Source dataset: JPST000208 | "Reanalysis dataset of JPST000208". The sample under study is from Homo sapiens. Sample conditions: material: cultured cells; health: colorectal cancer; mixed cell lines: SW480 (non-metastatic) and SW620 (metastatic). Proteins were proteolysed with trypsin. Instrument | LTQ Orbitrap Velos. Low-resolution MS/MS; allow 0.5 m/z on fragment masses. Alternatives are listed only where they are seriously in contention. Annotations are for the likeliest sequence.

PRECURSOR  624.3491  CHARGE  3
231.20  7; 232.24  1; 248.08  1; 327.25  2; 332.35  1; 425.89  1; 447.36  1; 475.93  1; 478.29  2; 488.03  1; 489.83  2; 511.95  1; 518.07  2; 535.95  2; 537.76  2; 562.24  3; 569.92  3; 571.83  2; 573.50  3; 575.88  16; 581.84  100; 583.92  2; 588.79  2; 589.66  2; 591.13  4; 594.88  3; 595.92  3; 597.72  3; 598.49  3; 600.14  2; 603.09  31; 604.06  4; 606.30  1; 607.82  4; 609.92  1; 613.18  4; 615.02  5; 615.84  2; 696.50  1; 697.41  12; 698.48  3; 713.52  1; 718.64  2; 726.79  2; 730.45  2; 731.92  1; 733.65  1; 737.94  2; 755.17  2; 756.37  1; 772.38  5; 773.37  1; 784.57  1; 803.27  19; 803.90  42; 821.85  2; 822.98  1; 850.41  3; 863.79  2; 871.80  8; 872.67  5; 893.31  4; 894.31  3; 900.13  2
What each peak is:
  478.29 b4
  581.84 y14^3 or y4
  594.88 b10^2
  697.41 y11^2
  803.90 y13^2
  850.41 b7
  871.80 y14^2
  893.31 y7
  894.31 y7 M+1
Hits:
- KHPDFPKKPLTPYFR | very high, 99%
Modified residues: none
Elemental formula: C91H135N23O20
Calculated mass: 1870.0254 Da
Error: +0.1 ppm
Bond coverage: 6 of 14
From protein: Nucleolar transcription factor 1 (UBTF, P17480)
Residues: 107-121
Organism: Homo sapiens
Observed mass: 1870.025 Da
Order not fixed by the main ion series: P3-D4, F5-K7, P9-L10, T11-R15